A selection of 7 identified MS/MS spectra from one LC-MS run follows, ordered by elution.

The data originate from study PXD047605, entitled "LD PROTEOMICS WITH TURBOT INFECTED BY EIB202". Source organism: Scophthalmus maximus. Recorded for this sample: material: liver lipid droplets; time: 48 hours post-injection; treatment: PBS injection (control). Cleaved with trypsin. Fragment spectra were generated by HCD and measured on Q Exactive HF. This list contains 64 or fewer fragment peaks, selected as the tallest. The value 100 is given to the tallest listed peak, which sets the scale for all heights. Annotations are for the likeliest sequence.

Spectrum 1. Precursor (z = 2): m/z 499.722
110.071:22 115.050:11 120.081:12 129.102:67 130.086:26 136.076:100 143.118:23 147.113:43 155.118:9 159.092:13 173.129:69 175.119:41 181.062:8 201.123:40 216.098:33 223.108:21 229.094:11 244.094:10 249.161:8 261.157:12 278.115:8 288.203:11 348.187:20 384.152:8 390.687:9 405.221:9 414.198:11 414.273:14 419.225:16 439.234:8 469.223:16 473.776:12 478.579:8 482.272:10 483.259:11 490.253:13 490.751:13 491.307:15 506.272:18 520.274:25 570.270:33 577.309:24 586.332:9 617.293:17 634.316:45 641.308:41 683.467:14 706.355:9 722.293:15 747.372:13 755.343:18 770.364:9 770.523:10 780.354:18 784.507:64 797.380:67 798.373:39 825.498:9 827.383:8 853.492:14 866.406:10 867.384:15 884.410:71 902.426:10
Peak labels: 175.119 (y1), 469.223 (y3), 570.270 (y4), 641.308 (y5), 115.050 (b2), 229.094 (b3), 506.272 (y4-CH4SO), 577.309 (y5-CH4SO), 706.355 (y6-CH4SO), 120.081 (immonium F)
Hits:
  GGNEATFM(ox)R (99%)
Elemental formula: C40H63N13O15S
Measured neutral mass: 997.429 Da
Order not shown by the fragments: F7-M8
Looks chimeric with: LSYNTASNK, charge 2, m/z 499.25; its peaks: 147.113 (y1), 201.123 (b2), 261.157 (y2), 348.187 (y3), 419.225 (y4), 520.274 (y5), 634.316 (y6), 797.380 (y7), 884.410 (y8)

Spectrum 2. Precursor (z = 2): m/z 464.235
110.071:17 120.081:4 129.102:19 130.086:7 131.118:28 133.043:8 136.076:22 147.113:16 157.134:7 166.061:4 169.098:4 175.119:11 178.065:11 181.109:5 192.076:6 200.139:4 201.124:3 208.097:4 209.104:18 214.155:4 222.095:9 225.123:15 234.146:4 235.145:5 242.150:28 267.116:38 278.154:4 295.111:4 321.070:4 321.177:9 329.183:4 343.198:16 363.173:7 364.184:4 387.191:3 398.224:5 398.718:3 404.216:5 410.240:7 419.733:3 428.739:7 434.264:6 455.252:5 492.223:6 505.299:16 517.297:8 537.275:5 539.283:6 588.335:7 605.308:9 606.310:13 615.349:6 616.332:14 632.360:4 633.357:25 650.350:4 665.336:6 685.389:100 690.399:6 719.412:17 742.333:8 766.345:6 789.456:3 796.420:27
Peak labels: 147.113 (y1), 234.146 (y2), 321.177 (y3), 434.264 (y4), 505.299 (y5), 633.357 (y6), 796.420 (y7), 398.718 (y7^2), 295.111 (b2), 129.102 (y1-H2O), 130.086 (y1-NH3), 615.349 (y6-H2O), 616.332 (y6-NH3), 267.116 (a2), 136.076 (immonium Y)
Hits:
  MYQALSSK (99%)
Elemental formula: C40H66N10O13S
Measured neutral mass: 926.455 Da
Order not shown by the fragments: none

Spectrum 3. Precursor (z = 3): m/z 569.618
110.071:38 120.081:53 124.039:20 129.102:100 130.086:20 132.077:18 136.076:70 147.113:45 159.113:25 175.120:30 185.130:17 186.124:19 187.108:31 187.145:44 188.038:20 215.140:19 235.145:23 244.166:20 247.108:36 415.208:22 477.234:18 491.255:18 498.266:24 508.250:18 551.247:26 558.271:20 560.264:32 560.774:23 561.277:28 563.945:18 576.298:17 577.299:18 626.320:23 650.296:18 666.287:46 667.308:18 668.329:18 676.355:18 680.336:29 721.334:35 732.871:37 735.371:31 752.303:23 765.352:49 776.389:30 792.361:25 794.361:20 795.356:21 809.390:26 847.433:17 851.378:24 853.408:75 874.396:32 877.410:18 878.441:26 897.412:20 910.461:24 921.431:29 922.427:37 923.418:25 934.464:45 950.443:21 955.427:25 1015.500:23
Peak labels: 175.120 (y1), 666.287 (y6), 765.352 (y7), 878.441 (y8), 1015.500 (y9), 508.250 (y9^2), 626.320 (y11^2), 732.871 (y13^2), 415.208 (b7^2), 563.945 (parent-NH3^3), 110.071 (immonium H)
Hits:
  NQNVHVHIVDMSSAR (99%)
Elemental formula: C70H115N25O23S
Measured neutral mass: 1705.832 Da
Order not shown by the fragments: N1-Q2, N3-V4, H5-V6, D10-A14
Looks chimeric with: GM(ox)SAWLNSEK, charge 2, m/z 569.76; its peaks: 147.113 (y1), 477.234 (y4), 776.389 (y6), 847.433 (y7), 934.464 (y8)

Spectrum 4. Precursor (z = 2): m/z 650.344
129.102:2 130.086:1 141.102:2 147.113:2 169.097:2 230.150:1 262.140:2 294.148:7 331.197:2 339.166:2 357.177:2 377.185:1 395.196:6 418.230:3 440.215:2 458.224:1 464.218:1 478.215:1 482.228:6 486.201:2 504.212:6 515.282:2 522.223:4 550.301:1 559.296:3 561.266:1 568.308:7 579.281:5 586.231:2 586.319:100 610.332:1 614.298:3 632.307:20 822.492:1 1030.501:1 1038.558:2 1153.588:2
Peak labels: 147.113 (y1), 262.140 (y2), 478.215 (y4), 1030.501 (y9), 610.332 (b5), 822.492 (b7), 1038.558 (b9), 1153.588 (b10), 129.102 (y1-H2O), 130.086 (y1-NH3), 458.224 (y8-H2O^2)
Hits:
  LRPQDIVSEDK (90%)
Elemental formula: C55H94N16O20
Measured neutral mass: 1298.673 Da
Order not shown by the fragments: L1-R2, P3-D5, I6-V7, S8-E9

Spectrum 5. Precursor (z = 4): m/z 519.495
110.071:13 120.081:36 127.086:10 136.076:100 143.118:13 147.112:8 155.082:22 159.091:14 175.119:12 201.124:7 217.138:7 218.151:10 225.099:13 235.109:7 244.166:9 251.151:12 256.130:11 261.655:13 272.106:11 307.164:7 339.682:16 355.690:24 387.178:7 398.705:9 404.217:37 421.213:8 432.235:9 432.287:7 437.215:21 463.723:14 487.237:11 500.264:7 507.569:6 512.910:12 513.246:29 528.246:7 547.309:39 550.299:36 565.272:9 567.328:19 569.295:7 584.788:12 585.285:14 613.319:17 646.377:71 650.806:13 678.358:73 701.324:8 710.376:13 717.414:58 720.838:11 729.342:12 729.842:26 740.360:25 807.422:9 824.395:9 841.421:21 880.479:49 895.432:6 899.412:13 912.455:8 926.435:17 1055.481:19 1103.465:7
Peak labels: 175.119 (y1), 613.319 (y5), 307.164 (y5^2), 710.376 (y6), 355.690 (y6^2), 807.422 (y7), 404.217 (y7^2), 487.237 (y17^4), 387.178 (b6^2), 899.412 (b8-H2O), 1103.465 (b10-H2O), 110.071 (immonium H), 120.081 (immonium F), 136.076 (immonium Y)
Hits:
  EPVFHYSGM(ox)GFPPPGHFR (90%)
Elemental formula: C98H131N25O24S
Measured neutral mass: 2073.951 Da
Order not shown by the fragments: P2-Y6, S7-F11, P14-F17

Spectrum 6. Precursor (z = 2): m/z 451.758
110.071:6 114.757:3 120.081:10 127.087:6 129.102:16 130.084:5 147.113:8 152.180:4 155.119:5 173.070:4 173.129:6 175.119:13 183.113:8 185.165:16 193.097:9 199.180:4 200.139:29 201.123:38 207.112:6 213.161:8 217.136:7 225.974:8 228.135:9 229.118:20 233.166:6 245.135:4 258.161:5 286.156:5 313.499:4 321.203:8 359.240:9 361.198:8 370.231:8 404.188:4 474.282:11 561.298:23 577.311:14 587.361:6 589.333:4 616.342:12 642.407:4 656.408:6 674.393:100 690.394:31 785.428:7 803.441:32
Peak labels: 175.119 (y1), 361.198 (y2), 474.282 (y3), 587.361 (y4), 674.393 (y5), 803.441 (y6), 229.118 (b2), 785.428 (y6-H2O), 201.123 (a2)
Hits:
  VESLLWR (99%)
Elemental formula: C42H67N11O11
Measured neutral mass: 901.501 Da
Order not shown by the fragments: none

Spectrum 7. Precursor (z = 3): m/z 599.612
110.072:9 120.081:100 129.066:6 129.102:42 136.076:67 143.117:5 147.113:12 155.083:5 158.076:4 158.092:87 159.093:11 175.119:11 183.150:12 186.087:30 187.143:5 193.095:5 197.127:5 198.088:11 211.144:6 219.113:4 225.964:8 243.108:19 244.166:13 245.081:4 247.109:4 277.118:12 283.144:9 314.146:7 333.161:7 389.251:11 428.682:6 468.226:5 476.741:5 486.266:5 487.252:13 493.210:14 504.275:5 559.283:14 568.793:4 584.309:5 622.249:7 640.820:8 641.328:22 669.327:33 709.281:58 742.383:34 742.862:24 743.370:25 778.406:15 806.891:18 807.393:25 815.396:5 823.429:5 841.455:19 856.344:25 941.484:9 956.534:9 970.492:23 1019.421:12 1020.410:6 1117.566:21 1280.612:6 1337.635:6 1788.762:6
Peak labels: 147.113 (y1), 493.210 (y4), 247.109 (y4^2), 622.249 (y5), 709.281 (y6), 856.344 (y7), 428.682 (y7^2), 1019.421 (y8), 778.406 (b6), 941.484 (b7), 129.102 (y1-H2O), 120.081 (immonium F), 136.076 (immonium Y)
Hits:
  YKPLFEYFSEC(cam)GEK (90%)
Elemental formula: C84H117N17O25S
Measured neutral mass: 1795.814 Da
Order not shown by the fragments: Y1-E6, C11-E13